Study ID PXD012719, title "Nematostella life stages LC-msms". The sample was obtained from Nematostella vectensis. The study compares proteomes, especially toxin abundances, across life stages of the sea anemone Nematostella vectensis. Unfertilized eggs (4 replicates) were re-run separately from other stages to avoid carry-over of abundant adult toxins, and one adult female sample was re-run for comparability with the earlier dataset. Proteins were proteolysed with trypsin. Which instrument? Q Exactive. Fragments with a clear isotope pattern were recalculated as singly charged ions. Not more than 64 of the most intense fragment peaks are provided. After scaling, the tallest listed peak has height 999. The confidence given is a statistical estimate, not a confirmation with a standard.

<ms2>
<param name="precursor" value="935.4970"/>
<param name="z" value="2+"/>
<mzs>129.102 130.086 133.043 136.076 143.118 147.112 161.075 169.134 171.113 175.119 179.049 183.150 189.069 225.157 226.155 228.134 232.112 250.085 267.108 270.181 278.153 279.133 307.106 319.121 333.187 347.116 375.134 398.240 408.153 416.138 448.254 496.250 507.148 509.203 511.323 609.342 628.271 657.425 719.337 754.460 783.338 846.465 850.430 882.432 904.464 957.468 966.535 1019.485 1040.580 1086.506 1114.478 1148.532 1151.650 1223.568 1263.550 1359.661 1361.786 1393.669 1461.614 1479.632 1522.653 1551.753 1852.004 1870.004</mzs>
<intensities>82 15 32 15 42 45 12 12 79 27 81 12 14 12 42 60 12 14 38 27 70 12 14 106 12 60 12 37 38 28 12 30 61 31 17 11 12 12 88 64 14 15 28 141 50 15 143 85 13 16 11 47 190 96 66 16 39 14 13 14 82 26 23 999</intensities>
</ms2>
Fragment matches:
133.043 → imm(C(cam))
143.118 → a2
171.113 → b2
179.049 → y1
250.085 → y2
270.181 → b3
307.106 → y3
398.240 → b4
408.153 → y4
509.203 → y5
511.323 → b5
719.337 → y7
754.460 → b7
846.465 → b17^2+
850.430 → y16^2+
904.464 → y9
966.535 → b9
1019.485 → y10
1151.650 → b11
1359.661 → y13
1361.786 → b13
Candidate sequences: {"AVVQISRPDGKPLTTGAC(+57.02)": "99%"}
Modifications: carbamidomethylation on C18; Chemical formula: C79H136N24O26S; Calculated mass: 1868.9778 Da; Bond coverage: 13 of 17; Protein match: Laminin subunit beta-1 (NEMVEDRAFT_v1g187372, A7S9X8); Organism: Nematostella vectensis; Cleavage: one end was not made by the enzyme; Stretches of unproven order: A1-V2, S6-R7, G10-K11, P12-L13